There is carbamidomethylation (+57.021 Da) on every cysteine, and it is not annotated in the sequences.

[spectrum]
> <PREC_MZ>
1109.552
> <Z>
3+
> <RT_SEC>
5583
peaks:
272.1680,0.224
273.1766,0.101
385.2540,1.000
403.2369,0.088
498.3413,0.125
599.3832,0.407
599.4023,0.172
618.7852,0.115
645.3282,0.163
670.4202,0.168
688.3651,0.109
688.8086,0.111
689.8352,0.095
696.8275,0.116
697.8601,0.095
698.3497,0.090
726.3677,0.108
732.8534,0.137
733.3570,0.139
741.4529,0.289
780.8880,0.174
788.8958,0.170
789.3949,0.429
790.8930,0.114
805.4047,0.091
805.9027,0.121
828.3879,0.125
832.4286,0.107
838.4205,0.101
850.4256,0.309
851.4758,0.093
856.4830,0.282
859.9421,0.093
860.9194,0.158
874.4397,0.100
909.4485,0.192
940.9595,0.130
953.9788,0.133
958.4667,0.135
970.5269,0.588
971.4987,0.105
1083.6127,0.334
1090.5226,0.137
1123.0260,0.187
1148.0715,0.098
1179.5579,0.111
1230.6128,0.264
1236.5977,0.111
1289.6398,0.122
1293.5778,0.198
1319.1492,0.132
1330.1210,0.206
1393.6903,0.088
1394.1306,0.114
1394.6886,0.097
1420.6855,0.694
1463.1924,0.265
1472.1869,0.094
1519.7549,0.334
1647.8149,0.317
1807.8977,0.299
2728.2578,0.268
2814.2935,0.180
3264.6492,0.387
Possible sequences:
1. ALQLDFYHTSLMVGAAGSAYM[Oxidation]INDAATILPR, 99%
Mods: oxidation on M21 | Calculated mass: 3325.6475 Da | Bond coverage: 16 of 30 | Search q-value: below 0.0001 | Measured neutral mass: 3325.634 Da | Residues whose order the peaks leave open: A1-F6, Y7-L11, A16-A19, Y20-M21, P30-R31
Matched peaks: y2 272.1680, y3 385.2540, y4 498.3413, y5 599.3832, b11 2+ 645.3282, y6 670.4202, b6 688.3651, y7 741.4529, b14 2+ 788.8958, y8 856.4830, y19 2+ 953.9788, b19-H2O 2+ 958.4667, y9 970.5269, y10 1083.6127, b11 1289.6398, y12 1393.6903, y12 isotope 1394.6886, b12 1420.6855, b28-NH3 2+ 1463.1924, b13 1519.7549, b15 1647.8149, y18 1807.8977, b26 2728.2578

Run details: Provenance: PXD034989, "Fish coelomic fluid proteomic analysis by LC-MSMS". enzyme=trypsin. Instrument = timsTOF Pro.